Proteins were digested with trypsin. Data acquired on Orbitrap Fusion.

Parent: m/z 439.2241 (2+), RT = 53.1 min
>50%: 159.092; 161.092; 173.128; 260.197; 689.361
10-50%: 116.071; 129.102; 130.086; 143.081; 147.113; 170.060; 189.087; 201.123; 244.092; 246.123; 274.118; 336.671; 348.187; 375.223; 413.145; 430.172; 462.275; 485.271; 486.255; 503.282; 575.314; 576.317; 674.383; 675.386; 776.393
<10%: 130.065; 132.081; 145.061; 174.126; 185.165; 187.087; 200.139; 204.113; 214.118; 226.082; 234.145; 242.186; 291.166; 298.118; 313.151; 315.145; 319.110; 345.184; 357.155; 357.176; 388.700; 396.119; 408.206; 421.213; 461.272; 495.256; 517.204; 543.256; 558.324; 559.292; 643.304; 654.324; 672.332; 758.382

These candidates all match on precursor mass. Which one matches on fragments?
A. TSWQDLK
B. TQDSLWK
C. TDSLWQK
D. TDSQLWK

The answer is TSWQDLK, option A.

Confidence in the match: confident
Peaks accounted for:
129.102: y1-18
130.086: y1-17
147.113: y1
159.092: immonium W
161.092: a2
189.087: b2
242.186: y2-18
244.092: internal QD
246.123: internal SW-28
260.197: y2
274.118: internal SW
315.145: internal WQ
336.671: y5-17^2+
345.184: y5^2+
357.155: b3-18
357.176: internal QDL
375.223: y3
388.700: y6^2+
430.172: internal WQD
485.271: y4-18
486.255: y4-17
503.282: y4
517.204: internal SWQD
543.256: internal WQDL
672.332: y5-17
689.361: y5
758.382: y6-18
776.393: y6